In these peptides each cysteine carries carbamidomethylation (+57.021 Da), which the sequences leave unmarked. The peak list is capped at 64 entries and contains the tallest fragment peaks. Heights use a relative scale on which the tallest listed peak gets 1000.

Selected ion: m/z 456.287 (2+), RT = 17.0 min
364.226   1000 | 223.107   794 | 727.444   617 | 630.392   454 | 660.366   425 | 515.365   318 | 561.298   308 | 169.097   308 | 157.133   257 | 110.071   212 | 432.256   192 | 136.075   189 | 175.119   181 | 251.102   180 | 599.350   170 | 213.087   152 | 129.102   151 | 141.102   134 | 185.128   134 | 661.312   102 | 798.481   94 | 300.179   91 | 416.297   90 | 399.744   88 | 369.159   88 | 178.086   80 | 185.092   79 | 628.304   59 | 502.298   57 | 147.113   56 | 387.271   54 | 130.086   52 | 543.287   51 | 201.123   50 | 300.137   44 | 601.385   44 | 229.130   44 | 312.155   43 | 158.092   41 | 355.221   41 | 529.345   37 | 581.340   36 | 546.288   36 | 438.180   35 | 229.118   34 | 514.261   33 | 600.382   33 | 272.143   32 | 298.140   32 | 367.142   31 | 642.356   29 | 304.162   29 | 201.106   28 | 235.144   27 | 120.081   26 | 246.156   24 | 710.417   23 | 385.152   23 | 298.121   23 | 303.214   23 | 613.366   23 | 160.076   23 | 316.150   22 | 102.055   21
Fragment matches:
129.102 y1-H2O
130.086 y1-NH3
147.113 y1
157.133 a2
185.128 b2
303.214 y2
312.155 internal-PDV
355.221 y6-H2O^2+
364.226 y6^2+
399.744 y7^2+
416.297 y3
515.365 y4
581.340 internal-PDVLR
613.366 y5-NH3
630.392 y5
710.417 y6-NH3
727.444 y6
798.481 y7
Proposed peptide: IAPDVLRK
Posterior probability: 0.99
Alternatives: none
Theoretical neutral mass: 910.5600 Da; Intensity explained: 43%; Bonds covered: 7 of 7; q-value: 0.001; Residues the ladder does not order: none

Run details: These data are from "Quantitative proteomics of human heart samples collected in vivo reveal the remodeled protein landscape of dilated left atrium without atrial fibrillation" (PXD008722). Species sampled: Homo sapiens. Sample details: material: right atrium biopsy; clinical group: mitral valve regurgitation; fraction: 4. Proteins were cut into peptides with trypsin. Instrument used: Q Exactive. Fragmentation used: HCD.